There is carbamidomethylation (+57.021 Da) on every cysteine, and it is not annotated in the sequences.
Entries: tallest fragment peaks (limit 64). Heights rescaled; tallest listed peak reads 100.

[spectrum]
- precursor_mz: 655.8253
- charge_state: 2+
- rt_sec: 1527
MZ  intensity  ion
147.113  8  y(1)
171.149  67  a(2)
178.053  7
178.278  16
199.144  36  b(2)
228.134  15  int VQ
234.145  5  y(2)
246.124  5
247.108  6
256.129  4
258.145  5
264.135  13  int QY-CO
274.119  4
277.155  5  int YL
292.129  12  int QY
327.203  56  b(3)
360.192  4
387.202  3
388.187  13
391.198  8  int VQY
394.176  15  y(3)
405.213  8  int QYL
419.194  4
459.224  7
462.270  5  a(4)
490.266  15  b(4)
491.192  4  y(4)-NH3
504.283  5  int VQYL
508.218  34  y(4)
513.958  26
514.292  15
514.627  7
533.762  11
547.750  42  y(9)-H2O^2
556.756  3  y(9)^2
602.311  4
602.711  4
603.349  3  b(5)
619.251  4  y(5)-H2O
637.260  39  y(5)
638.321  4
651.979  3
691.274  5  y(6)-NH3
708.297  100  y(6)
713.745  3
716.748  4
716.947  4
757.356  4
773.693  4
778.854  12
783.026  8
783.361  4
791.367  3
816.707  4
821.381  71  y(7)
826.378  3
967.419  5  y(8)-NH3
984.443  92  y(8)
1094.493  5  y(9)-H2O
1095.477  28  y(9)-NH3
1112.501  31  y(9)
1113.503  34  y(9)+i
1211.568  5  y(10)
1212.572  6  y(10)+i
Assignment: VVQYLAENCSK (99%)
Modified residues: only the fixed ones; Theoretical neutral mass: 1309.6336 Da; Mass error: +1.8 ppm; Explained intensity: 79%; Bonds covered: 10 of 10; Neutral mass: 1309.636 Da; Order taken from the database: none

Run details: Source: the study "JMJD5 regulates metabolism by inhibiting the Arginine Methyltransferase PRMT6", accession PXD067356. The study covers Homo sapiens and Mus musculus. The sample: genotype: JMJD5 wild type. The proteins underwent trypsin digestion. Fragment spectra were generated by HCD and measured on Orbitrap Fusion Lumos.